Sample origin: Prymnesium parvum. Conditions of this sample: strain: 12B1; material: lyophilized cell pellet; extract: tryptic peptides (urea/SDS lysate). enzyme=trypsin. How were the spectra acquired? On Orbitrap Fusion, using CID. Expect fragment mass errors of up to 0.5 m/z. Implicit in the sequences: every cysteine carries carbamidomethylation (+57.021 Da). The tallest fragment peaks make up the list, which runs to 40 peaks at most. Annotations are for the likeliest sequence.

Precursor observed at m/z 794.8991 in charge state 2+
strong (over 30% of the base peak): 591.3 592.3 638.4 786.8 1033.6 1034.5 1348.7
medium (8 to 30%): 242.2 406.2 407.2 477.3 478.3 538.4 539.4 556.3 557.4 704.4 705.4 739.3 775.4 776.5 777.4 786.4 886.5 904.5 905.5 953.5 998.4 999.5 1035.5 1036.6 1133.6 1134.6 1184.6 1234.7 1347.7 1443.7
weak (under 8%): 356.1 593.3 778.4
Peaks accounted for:
406.2 y3 +CVK
477.3 y4 +A
591.3 y5 +N
704.4 y6 +I
775.4 y7 +A
904.5 y8 +E
1033.6 y9 +E
1347.7 y12 +NTV
242.2 b2 +IQ
356.1 b3 +N
556.3 b5 +TV
998.4 b9
886.5 y8-18
538.4 b5-18
786.8 prec-17^2
Peptide call: IQNTVEEAINACVK (99%)
Modifications: only the fixed ones | Calculated mass: 1587.7927 Da | Backbone bonds with an ion: 9 of 13 | Protein: phosphopyruvate hydratase (AB1Y20_006690, A0AB34IZ43) | Species: Prymnesium parvum | Measured neutral mass: 1587.784 Da | Stretches of unproven order: I1-Q2, T4-V5, C12-K14